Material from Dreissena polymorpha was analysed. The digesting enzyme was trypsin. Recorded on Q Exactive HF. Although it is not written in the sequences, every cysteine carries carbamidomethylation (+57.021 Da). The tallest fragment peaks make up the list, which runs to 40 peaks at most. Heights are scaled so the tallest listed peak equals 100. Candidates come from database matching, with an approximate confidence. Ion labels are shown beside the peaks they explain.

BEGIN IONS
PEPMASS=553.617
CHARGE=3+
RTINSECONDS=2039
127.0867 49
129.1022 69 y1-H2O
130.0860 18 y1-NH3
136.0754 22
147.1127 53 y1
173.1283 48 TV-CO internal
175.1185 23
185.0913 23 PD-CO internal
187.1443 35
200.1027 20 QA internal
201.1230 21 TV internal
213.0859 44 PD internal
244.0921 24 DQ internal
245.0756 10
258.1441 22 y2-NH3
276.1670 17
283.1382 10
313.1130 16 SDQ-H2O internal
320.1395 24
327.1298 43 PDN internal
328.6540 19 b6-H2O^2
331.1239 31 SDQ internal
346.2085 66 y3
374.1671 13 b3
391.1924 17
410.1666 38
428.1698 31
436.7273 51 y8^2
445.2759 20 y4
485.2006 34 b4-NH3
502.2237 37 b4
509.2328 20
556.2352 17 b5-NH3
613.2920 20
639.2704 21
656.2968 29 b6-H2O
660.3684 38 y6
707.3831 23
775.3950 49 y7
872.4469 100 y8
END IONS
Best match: K(carb)SDQATLPDNTVAQK (85%); or something unlisted (15%)
Modified residues: carbamylation on K1 | Chemical formula: C68H115N21O27 | Theoretical neutral mass: 1657.8271 Da | Intensity explained: 72% | Cleavages seen: 8 of 14 | Protein: Myosin motor domain-containing protein (DPMN_026642, A0A9D4RDQ0) | Taxon: Dreissena polymorpha | Residues the ladder does not order: K1-D3, A5-L7, N10-T11, A13-Q14